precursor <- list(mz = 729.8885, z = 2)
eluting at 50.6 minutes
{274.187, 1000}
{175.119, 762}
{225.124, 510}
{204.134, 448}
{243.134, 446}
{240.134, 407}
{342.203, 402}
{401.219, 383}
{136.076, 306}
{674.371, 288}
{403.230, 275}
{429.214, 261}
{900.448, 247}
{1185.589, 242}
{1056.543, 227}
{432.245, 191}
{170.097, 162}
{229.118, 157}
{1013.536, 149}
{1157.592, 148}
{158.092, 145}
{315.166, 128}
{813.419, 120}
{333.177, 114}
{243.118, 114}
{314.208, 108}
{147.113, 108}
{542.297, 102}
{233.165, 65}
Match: (-17.03)-QGFILSGVRDEVR
Confidence in the match: 0.99
Mods: cyclisation to pyroglutamate on the N-terminus
Monoisotopic mass: 1457.7627 Da
Share of listed intensity explained: 54%
Backbone bonds with an ion: 5 of 12
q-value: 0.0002
Protein match: Sushi, von Willebrand factor type A, EGF and pentraxin domain-containing protein 1 (SVEP1, F6Z058)
Residues: 531-543
Labelled peaks: y1-NH3 at 158.092, y1 at 175.119, internal EV at 229.118, y2 at 274.187, internal ILS at 314.208, a4 at 401.219, y3 at 403.230, b4 at 429.214, b5 at 542.297, y7-NH3 at 813.419, y8-NH3 at 900.448, y9-NH3 at 1013.536, b10 at 1056.543, a11 at 1157.592, b11 at 1185.589

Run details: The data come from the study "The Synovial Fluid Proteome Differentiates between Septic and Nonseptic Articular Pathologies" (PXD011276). Species: Equus caballus. Conditions of this sample: material: synovial fluid; health: osteochondrosis; extract: ProteoMiner low-abundance protein enrichment, on-bead tryptic digest. Enzymatic digestion was performed using trypsin. Acquisition was done on Q Exactive.